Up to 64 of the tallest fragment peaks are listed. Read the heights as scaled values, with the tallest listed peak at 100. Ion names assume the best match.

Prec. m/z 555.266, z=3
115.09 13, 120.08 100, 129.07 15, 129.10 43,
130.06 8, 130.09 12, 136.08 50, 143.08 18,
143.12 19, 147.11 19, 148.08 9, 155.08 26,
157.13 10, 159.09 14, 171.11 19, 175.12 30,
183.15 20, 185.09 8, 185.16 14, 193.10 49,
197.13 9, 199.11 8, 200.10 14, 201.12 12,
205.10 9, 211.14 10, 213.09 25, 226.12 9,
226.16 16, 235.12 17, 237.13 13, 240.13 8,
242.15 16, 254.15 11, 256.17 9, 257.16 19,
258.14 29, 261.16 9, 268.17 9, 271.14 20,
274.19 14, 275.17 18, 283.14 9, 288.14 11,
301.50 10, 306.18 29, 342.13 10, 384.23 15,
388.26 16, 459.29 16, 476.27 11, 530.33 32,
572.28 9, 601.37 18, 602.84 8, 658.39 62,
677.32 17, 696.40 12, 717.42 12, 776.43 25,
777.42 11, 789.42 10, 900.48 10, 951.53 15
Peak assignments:
| m/z | ion |
|---|---|
| 147.11 | y1+ |
| 275.17 | y2+ |
| 388.26 | y3+ |
| 459.29 | y4+ |
| 530.33 | y5+ |
| 601.37 | y6+ |
| 658.39 | y7+ |
| 789.42 | y8+ |
| 205.10 | b2+ |
| 129.10 | y1-H2O+ |
| 130.09 | y1-NH3+ |
| 257.16 | y2-H2O+ |
| 258.14 | y2-NH3+ |
| 288.14 | b3-H2O+ |
| 200.10 | internal GAA |
| 256.17 | internal AAL |
| 271.14 | internal GAAA |
| 384.23 | internal AALQ |
| 120.08 | imm. F |
| 136.08 | imm. Y |
Interpretation: FGTYFDGSMGAAALQK
Assignment confidence: confident
Other contenders: none in contention
Modifications: none | Share of listed intensity explained: 45% | Bonds covered: 9 of 15 | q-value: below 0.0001 | Protein: DNA-directed RNA polymerase subunit beta' (rpoC, A0ABY6I9X6) | Species: Streptomyces peucetius | Neutral mass: 1662.776 Da

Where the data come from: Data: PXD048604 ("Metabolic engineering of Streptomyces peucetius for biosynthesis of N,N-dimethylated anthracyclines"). The sample originates from Streptomyces peucetius subsp. caesius. Cleavage enzyme: trypsin. Acquisition: HCD on Q Exactive HF.